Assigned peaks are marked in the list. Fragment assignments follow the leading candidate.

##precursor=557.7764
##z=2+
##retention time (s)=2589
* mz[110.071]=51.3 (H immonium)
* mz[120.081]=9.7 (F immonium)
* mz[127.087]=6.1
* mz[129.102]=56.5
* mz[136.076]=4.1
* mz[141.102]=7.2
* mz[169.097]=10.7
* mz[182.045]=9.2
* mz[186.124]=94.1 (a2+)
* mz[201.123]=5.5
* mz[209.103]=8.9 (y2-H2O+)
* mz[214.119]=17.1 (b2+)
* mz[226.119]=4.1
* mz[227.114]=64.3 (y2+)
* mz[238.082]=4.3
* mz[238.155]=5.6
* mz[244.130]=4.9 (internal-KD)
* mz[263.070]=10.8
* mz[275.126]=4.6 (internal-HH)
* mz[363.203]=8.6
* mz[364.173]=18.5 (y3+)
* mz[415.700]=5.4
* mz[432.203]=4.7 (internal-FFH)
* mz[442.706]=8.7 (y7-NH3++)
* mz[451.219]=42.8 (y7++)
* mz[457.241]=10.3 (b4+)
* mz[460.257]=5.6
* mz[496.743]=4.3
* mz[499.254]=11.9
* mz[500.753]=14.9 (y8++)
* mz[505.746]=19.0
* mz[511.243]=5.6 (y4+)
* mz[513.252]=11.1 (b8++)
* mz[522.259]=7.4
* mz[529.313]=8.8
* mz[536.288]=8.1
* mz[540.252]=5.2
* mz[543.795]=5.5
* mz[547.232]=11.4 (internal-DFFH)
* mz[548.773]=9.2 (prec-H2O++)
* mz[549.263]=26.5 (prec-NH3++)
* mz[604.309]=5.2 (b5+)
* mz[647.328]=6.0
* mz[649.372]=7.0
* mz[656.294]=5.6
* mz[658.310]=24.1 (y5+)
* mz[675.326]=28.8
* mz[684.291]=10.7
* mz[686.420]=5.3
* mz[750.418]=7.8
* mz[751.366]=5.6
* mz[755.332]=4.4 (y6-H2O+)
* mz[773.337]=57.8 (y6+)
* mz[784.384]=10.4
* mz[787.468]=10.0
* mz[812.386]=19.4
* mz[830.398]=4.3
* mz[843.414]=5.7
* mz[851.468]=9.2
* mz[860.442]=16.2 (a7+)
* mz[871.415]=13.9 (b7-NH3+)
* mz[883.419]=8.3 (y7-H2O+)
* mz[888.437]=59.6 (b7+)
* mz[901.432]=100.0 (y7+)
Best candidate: NVKDFFHHA - very strong
Mods: none | Chemical formula: C52H71N15O13 | Share of listed intensity explained: 67% | Bonds covered: 8 of 8 | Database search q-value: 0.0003 | Precursor neutral mass: 1113.538 Da

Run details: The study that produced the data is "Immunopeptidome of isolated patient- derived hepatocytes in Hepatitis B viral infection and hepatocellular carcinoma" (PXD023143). Biological source: Homo sapiens. Enzyme: none (no digestion step). Instrument: Orbitrap Fusion Lumos, HCD.